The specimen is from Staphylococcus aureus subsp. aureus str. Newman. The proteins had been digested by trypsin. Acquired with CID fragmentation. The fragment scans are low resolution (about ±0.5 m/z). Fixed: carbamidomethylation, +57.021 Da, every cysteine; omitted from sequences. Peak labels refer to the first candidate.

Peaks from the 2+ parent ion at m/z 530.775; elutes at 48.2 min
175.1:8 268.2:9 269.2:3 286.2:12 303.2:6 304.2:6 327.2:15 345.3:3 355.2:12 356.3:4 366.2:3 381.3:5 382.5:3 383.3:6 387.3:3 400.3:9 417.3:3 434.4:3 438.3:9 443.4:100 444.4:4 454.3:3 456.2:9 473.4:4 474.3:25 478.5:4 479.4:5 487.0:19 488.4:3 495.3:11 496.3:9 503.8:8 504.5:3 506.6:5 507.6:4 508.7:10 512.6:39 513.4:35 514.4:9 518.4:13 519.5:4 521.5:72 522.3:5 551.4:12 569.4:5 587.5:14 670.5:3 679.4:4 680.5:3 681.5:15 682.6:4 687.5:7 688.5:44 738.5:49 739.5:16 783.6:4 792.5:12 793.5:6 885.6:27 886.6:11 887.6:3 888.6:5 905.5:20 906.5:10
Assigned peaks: 387.3 = y3 +MTK(+8.01), 587.5 = y5 +IS, 688.5 = y6 +T, 906.5 = b9, 670.5 = y6-H2O, 355.2 = b4-H2O, 888.6 = b9-H2O, 345.3 = a4, 474.3 = y4 or b5, 521.5 = prec-H2O++, 356.3 = b4-H2O 13C
Possible peptides: {"ESGVTISMTK(+8.01)": 0.95}
Modifications: a heavy SILAC label on K10
Molecular formula: C37[13C]6H77N9[15N]2O17S
Monoisotopic mass: 1059.5362 Da
Intensity explained: 24%
Bond coverage: 4 of 9
From protein: Serine-protein kinase RsbW (rsbW, A6QIR1)
Location: 133-142
Protein's organism: Staphylococcus aureus
Neutral mass: 1059.535 Da
Order not fixed by the main ion series: E1-V4, I6-S7, M8-T9